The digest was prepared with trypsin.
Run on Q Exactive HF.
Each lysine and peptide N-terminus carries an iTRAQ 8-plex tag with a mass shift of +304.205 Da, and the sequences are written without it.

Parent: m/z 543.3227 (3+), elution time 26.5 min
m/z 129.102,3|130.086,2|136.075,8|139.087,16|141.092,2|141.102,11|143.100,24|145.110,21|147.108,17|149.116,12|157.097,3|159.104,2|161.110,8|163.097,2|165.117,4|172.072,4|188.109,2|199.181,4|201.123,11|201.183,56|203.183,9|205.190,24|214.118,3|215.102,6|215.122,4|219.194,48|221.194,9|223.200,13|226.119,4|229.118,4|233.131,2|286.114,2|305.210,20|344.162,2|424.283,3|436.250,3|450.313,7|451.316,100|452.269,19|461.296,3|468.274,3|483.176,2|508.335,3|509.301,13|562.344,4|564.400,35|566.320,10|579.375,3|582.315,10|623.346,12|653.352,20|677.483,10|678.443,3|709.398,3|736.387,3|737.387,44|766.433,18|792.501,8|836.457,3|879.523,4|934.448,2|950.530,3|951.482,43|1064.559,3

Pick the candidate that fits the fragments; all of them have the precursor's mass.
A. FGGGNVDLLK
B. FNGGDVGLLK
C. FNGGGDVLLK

The answer is A.

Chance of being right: 0.99
Peak annotations: 451.316 -> y1 | 564.400 -> y2 | 677.483 -> y3 | 792.501 -> y4 | 509.301 -> b2 | 566.320 -> b3 | 623.346 -> b4 | 737.387 -> b5 | 836.457 -> b6 | 951.482 -> b7 | 1064.559 -> b8 | 934.448 -> b7-17 | 424.283 -> a1 | 172.072 -> internal GGG | 286.114 -> internal GGGN | 305.210 -> tag ion
Probable second peptide in the scan: YNALLAVQK (3+), giving 579.375 -> y2 | 582.315 -> b2 | 653.352 -> b3 | 678.443 -> y3 | 766.433 -> b4 | 879.523 -> b5